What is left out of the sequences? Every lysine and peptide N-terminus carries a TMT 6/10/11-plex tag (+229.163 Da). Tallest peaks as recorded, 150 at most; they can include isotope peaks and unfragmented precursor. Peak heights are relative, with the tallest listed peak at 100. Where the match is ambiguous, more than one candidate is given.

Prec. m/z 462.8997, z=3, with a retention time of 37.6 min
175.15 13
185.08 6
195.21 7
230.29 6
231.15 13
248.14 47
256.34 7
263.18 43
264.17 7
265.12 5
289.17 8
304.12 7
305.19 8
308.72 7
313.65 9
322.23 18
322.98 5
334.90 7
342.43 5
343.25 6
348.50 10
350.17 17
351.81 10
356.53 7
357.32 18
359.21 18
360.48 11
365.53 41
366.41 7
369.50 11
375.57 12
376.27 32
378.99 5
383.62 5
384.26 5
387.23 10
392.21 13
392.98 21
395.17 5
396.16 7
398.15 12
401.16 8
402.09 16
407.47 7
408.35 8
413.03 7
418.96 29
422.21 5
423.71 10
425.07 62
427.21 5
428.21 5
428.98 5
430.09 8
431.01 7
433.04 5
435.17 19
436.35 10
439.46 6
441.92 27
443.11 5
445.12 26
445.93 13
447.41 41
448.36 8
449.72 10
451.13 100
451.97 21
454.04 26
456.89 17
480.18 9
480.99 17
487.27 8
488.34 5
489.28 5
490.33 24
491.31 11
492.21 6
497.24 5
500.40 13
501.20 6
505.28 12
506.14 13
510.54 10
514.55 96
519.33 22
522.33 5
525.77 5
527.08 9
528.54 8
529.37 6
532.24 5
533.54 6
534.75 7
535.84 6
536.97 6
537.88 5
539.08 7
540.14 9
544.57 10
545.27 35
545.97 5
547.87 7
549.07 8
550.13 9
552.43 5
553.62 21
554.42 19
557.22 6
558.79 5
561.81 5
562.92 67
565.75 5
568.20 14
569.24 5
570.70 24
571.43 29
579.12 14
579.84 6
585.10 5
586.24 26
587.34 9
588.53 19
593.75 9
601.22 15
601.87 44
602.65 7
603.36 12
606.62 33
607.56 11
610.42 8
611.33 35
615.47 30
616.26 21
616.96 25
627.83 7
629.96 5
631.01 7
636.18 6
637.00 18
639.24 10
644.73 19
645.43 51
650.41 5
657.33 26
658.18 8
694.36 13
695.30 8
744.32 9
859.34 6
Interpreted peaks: 263.18: y2+, 350.17: y3+, 487.27: y4+, 586.24: y5+, 657.33: y6+, 744.32: y7+, 859.34: y8+, 365.53: b5++, 401.16: b6++, 451.13: b7++, 519.33: b8++, 562.92: b9++, 611.33: b10++, 587.34: y5+ isotope, 658.18: y6+ isotope
Suggested sequence: NPSDSAVHSPF
Estimated confidence: 98%
Could also be: n/a
Modified residues: only the fixed ones; Molecular formula: C58[13C]4H92N15[15N]O20; Monoisotopic mass: 1385.6778 Da; Precursor mass error: -0.4 ppm; Intensity explained: 20%; Cleavages seen: 8 of 10; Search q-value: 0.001; Protein: Ubiquitin-associated protein 2-like (UBAP2L, Q14157); Residues: 408-418; Specificity: one end was not made by the enzyme

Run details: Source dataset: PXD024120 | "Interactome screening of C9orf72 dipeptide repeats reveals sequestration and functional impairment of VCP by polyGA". The sample under study is from Homo sapiens. Sample conditions: strain: HEK293T; material: cells; extract: streptavidin pull-down of biotinylated proteins; mixed conditions: BioID2 alone, BioID2-polyGP, -polyGA, -polyPA, -polyGR, -polyPR, pools. Enzyme: trypsin. The instrument in this experiment was Orbitrap Fusion Lumos; ions were fragmented by CID. MS2 resolution: low (0.5 m/z tolerance).